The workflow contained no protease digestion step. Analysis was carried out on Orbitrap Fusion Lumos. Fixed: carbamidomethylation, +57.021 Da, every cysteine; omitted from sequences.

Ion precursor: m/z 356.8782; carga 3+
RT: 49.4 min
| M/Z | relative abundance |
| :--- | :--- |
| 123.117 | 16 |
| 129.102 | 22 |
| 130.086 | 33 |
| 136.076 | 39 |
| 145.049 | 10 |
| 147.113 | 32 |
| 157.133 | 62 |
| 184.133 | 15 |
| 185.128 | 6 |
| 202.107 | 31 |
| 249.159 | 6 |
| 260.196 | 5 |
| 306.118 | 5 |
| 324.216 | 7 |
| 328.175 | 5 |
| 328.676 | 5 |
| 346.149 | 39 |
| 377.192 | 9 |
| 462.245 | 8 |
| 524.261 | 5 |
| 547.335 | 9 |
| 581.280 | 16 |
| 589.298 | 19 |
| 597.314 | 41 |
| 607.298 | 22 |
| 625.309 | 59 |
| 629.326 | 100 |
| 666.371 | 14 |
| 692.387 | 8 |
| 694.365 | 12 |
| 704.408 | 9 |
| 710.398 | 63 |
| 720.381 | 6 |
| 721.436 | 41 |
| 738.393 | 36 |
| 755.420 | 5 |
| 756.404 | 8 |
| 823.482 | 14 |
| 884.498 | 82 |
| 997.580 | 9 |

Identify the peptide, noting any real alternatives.
ALYGRFTIK
Match probability: 0.98

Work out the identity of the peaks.
y1-H2O (129.102), y1-NH3 (130.086), Y immonium (136.076), y1 (147.113), a2 (157.133), b2 (185.128), y2 (260.196), int. YGR (377.192), int. GRFT (462.245), int. YGRF (524.261), y6-NH3 (704.408), y6 (721.436), y7 (884.498), y8 (997.580)

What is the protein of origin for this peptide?
Tyrosine-protein kinase Yes (YES1, P07947), residues 444 to 452; it is shared, with other genes numbering 2.

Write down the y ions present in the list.
y1, y2, y6, y7 and y8.